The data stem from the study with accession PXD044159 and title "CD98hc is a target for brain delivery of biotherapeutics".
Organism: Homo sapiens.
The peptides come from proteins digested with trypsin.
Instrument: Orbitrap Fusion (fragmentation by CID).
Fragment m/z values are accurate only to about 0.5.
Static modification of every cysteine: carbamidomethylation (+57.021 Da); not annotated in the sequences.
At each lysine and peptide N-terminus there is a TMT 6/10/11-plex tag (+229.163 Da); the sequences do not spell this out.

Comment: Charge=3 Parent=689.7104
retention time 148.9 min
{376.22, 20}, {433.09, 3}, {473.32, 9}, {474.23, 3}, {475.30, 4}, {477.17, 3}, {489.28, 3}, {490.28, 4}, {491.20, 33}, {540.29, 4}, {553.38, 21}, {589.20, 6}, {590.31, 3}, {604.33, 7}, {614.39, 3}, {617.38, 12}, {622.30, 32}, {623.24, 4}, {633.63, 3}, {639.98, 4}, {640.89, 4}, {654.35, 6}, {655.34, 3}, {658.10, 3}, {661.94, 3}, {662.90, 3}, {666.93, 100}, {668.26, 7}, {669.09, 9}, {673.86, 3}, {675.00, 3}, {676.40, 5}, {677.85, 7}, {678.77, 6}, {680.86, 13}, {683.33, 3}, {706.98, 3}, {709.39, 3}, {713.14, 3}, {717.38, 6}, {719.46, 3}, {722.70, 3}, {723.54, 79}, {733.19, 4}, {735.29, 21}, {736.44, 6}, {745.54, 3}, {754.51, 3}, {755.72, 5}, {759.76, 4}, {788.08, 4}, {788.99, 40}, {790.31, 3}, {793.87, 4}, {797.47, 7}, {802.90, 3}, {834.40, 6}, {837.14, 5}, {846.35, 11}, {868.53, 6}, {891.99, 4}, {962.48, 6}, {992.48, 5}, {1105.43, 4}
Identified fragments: 376.22 y1 +K | 491.20 y2 +D | 622.30 y3 +M | 735.29 y4 +L | 834.40 y5 +V | 962.48 y6 +Q | 992.48 b6 | 1105.43 b7 +I | 553.38 b7^2 | 617.38 b8^2 +Q | 666.93 b9^2 +V | 723.54 b10^2 +L | 788.99 b11^2 +M | 717.38 y4-H2O | 473.32 y2-H2O or y6-NH3^2 | 846.35 b5-H2O or b12^2 | 623.24 y3 M+1
First choice: YEVDQQIQVLMDK
ID confidence: 0.99
Modifications: only the fixed ones | Chemical formula: C86[13C]8H153N19[15N]2O28S | Calculated mass: 2066.1124 Da | Explained intensity: 67% | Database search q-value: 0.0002 | Measured neutral mass: 2066.109 Da